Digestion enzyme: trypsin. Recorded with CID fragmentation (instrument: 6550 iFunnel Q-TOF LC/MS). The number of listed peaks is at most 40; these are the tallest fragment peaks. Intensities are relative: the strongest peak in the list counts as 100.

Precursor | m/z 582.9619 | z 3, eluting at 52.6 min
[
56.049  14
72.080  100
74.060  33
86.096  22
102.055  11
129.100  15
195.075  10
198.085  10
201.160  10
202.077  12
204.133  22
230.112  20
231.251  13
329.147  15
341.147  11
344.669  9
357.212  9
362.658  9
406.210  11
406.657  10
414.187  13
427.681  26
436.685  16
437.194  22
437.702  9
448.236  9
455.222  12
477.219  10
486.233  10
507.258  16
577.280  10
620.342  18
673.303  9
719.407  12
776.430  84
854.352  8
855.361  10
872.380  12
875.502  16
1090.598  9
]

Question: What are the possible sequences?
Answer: TQSNPENTVGVLTMAGK
Match probability: 99%

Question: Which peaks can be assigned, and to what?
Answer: 72.080 (Imm-V), 776.430 (y8), 74.060 (y1 2+), 204.133 (y2), 86.096 (Imm-L/I), 230.112 (b2), 620.342 (y6), 507.258 (y5), 875.502 (y9), 129.100 (y1-H2O), 872.380 (b8), 719.407 (y7), 102.055 (Imm-E), 406.210 (y4), 577.280 (precursor-NH3 3+), 1090.598 (y11), 357.212 (internal-TVGV), 854.352 (b8-H2O)

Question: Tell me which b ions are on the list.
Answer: b2 and b8.

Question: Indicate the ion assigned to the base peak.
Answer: The m/z 72.080 peak is Imm-V, meaning the immonium ion of valine.